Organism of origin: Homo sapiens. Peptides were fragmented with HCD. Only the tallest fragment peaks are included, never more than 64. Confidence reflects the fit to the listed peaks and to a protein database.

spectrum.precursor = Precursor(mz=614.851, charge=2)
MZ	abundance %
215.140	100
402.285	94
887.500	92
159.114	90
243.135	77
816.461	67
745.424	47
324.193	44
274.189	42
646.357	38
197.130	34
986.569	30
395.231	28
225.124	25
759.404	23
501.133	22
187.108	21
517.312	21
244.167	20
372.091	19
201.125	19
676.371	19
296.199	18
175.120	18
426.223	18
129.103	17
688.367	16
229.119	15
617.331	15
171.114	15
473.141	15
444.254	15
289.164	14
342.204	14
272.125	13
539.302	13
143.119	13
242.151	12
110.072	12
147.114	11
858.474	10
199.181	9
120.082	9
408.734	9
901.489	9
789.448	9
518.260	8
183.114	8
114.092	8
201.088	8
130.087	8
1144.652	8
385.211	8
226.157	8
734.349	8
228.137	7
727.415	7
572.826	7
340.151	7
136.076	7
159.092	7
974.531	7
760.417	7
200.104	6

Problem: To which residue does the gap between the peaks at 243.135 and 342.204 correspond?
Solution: A gap of 99.069 fits valine (V), residue mass 99.068.

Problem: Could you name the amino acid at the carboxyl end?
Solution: The residue is lysine (K).

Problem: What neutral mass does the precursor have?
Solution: Neutral mass = 2 × (m/z − 1.00728) = 1227.687 Da.

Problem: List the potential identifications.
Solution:
  ELVAAVEDVRK, probability 99%

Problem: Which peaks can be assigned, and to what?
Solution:
y1-H2O 129.103
y1-NH3 130.087
VA-CO internal 143.119
y1 147.114
VA internal 171.114
VE-CO internal 201.125
a2 215.140
b2-H2O 225.124
VE internal 229.119
VAA internal 242.151
b2 243.135
b3-H2O 324.193
b3 342.204
b4-H2O 395.231
y3 402.285
y7++ 408.734
y8++ 444.254
y4 517.312
y5 646.357
y6-H2O 727.415
y6 745.424
y7 816.461
y8 887.500
y9 986.569

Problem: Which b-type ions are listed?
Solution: b2 and b3.

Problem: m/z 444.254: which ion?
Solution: You are looking at y8++ at m/z 444.254, which corresponds to the last 8 residues (AAVEDVRK), charge 2+.